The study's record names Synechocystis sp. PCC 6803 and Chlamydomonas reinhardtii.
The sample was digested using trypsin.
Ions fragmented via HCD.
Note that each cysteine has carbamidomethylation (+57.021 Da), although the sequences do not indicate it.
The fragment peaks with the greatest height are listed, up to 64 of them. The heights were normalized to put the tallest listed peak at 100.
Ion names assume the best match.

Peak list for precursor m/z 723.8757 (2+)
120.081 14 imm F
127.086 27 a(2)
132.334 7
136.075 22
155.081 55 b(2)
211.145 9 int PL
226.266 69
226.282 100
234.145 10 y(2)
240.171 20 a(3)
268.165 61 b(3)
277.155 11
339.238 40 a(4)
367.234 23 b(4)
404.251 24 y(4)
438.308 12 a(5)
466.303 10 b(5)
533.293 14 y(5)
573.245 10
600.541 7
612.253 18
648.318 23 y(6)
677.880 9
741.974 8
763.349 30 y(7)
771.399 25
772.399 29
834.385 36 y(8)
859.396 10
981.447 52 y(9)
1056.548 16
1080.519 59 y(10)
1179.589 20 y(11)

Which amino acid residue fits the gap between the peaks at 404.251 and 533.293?
Gap of 129.042 observed, consistent with residue mass 129.043 for glutamate (E).

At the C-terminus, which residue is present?
Lysine, written K.

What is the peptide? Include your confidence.
1) GPLVVFAN[+0.9840]DEGISK	near certain

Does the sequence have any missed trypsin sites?
No missed cleavages.

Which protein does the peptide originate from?
Large ribosomal subunit protein uL4 C-terminal domain-containing protein (CHLRE_09g397697v5, A8J0I0, Chlamydomonas reinhardtii), residues 206 to 219.

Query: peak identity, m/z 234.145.
Ion y(2) is the peak at m/z 234.145: the last 2 residues (SK), charge 1+.